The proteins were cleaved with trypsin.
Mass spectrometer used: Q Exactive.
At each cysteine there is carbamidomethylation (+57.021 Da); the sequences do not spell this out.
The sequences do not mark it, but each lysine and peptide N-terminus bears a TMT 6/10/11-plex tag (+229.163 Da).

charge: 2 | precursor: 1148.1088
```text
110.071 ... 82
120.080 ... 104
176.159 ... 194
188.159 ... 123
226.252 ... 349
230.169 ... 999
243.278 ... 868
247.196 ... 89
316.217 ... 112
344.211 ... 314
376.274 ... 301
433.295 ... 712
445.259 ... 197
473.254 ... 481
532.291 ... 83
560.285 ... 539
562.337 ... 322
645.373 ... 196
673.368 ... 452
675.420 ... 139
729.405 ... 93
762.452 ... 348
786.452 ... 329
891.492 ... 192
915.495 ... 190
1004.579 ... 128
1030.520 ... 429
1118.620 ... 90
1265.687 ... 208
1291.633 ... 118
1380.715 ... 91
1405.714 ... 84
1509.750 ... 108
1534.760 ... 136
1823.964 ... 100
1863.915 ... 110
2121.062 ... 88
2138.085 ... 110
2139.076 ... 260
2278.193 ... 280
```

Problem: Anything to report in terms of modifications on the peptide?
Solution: No modifications to list.

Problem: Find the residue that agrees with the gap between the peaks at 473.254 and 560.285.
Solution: Peak-to-peak difference 87.031; matches serine (S), residue mass 87.032.

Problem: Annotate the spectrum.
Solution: {"120.080": "imm F", "230.169": "intact tag", "316.217": "a1", "344.211": "b1", "376.274": "y1", "433.295": "y2", "445.259": "a2", "473.254": "b2", "532.291": "a3", "560.285": "b3", "562.337": "y3", "645.373": "a4", "673.368": "b4", "675.420": "y4", "762.452": "y5", "786.452": "b5", "891.492": "y6", "915.495": "b6", "1004.579": "y7", "1030.520": "b7", "1118.620": "y8", "1265.687": "y9", "1291.633": "b9", "1380.715": "y10", "1509.750": "y11"}

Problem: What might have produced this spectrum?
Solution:
#1 NESLLEDFNLESLEGK 99%

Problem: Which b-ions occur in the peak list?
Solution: b1, b2, b3, b4, b5, b6, b7 and b9.

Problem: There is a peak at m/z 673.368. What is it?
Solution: That peak, m/z 673.368, is b4: the first 4 residues (NESL), charge 1+.

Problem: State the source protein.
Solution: Polyamine-modulated factor 1 (NEMVEDRAFT_v1g236593, A7RSE0), residues 29 to 44.